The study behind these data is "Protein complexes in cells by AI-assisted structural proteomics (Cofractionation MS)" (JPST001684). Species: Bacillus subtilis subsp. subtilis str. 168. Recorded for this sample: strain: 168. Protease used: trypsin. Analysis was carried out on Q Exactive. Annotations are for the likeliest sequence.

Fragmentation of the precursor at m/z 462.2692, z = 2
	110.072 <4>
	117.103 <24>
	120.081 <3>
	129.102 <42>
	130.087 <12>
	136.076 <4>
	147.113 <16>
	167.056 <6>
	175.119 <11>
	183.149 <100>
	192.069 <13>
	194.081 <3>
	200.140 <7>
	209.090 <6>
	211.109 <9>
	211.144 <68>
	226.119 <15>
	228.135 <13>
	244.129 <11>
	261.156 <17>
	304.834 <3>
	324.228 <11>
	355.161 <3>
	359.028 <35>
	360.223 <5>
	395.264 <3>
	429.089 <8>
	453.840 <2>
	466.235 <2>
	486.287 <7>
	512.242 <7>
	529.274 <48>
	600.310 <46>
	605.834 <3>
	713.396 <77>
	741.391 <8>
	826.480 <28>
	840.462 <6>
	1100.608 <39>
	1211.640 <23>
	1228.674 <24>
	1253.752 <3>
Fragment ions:
  175.12 y1
  529.27 y4
  600.31 y5
  713.40 y6
  826.48 y7
  211.14 b2
  324.23 b3
  395.26 b4
  512.24 y4-NH3
  183.15 a2
  226.12 internal PQ
  355.16 internal PQE
Peptide call: PLLAPQER
Certainty: 99%
PTMs: none
Elemental formula: C41H70N12O12
Error: +0.3 ppm
Cleavages seen: 5 of 7
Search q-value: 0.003
From protein: Putative cysteine ligase BshC (bshC, P55342)
Position in protein: 497-504
Species: Bacillus subtilis
Order not fixed by the main ion series: P5-E7